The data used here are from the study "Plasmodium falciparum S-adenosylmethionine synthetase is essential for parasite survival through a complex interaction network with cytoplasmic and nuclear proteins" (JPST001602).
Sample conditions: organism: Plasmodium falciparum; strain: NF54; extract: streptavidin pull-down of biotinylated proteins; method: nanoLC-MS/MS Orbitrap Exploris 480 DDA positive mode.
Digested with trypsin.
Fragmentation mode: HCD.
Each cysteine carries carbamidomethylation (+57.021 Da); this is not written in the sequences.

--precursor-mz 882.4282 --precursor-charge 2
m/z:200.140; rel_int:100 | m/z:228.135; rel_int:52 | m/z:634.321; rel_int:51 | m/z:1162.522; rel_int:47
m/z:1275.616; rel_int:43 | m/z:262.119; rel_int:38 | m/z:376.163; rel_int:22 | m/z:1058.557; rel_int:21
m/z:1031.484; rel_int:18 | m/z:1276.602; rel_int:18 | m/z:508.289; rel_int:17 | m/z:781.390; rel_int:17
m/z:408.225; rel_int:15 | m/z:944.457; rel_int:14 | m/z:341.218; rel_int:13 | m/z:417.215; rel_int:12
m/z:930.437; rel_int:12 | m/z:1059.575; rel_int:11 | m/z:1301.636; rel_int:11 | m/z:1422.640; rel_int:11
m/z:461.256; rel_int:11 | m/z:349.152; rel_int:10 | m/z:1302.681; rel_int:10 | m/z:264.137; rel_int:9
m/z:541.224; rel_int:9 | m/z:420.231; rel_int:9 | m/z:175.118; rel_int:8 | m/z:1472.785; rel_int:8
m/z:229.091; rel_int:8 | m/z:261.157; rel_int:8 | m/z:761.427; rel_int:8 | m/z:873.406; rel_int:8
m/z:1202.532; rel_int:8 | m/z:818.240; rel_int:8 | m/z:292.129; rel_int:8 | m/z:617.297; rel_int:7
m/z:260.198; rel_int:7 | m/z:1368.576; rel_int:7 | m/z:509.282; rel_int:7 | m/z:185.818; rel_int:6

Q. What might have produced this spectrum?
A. FNNILMTSGYDGYIR
Match confidence: 0.99

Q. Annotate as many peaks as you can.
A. 175.118 -> y1; 262.119 -> b2; 376.163 -> b3; 508.289 -> y4; 930.437 -> y8; 1031.484 -> y9; 1162.522 -> y10; 1275.616 -> y11
Probable co-eluting peptide: NIISNNYYFPEFNK, charge 2, m/z 881.93; its peaks: 228.135 -> b2; 261.157 -> y2; 341.218 -> b3; 408.225 -> y3; 634.321 -> y5; 781.390 -> y6; 944.457 -> y7; 1422.640 -> y11